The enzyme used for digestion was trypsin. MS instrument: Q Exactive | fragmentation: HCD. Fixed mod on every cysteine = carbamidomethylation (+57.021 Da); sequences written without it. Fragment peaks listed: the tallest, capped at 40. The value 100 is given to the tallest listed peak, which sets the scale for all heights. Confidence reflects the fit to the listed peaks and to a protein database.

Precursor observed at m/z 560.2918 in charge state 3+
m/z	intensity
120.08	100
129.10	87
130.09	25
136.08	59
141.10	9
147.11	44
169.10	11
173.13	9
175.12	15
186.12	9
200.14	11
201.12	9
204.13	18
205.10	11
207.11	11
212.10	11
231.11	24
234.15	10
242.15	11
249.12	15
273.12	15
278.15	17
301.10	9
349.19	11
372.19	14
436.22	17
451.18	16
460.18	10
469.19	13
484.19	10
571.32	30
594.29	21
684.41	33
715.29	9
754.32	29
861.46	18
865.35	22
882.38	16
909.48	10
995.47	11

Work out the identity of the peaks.
147.11 y1+
278.15 y2+
349.19 y3+
436.22 y4+
594.29 y6+
754.32 y7+
882.38 y8+
995.47 y9+
200.14 b2+
571.32 b6+
684.41 b7+
129.10 y1-H2O+
130.09 y1-NH3+
865.35 y8-NH3+
273.12 int(NSA)
372.19 int(NSAV)

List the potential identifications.
#1 AKNSAVILQCSASAMK - very high

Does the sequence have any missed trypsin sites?
1: after K2.

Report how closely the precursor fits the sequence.
The calculated value is m/z 560.2920, and the resulting error is -0.4 ppm.